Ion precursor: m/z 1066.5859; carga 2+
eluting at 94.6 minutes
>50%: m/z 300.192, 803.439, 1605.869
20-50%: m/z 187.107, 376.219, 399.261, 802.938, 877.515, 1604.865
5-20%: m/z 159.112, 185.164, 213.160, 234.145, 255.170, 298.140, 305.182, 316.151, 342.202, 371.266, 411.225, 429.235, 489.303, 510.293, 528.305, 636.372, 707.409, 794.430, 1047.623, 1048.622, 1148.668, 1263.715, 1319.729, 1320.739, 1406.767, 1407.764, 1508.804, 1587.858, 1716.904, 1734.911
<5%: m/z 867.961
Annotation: 300.192: b3; 1604.865: y17; 877.515: y9; 187.107: b2; 399.261: b4; 802.938: y17++; 376.219: y4; 159.112: a2; 1048.622: y11 13C; 1407.764: y15 13C; 185.164: int(VL-CO); 1047.623: y11; 707.409: y7; 305.182: y3; 213.160: int(VL); 794.430: y17-NH3++; 636.372: y6; 1319.729: y14; 1148.668: y12; 342.202: int(LVE); 1406.767: y15; 234.145: y2; 489.303: y5; 528.305: b5; 371.266: a4; 510.293: b5-H2O
Sequences that fit:
1. SVLVEPTSGNTGIGLAFIAASK	very strong, 99%
Monoisotopic mass: 2131.1525 Da
Error: +2.2 ppm
Share of listed intensity explained: 61%
Protein match: Cysteine synthase (KIW84_073094, A0A9D4VMZ2)
Position in protein: 131-152
Protein's organism: Pisum sativum

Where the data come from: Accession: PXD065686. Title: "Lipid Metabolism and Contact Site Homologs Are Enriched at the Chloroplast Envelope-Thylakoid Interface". This one is from Lathyrus oleraceus. Sample details: material: chloroplast membrane fraction; extract: sucrose gradient membrane fraction, in-gel tryptic digest. Protease used: trypsin. The measurements were made on Orbitrap Eclipse.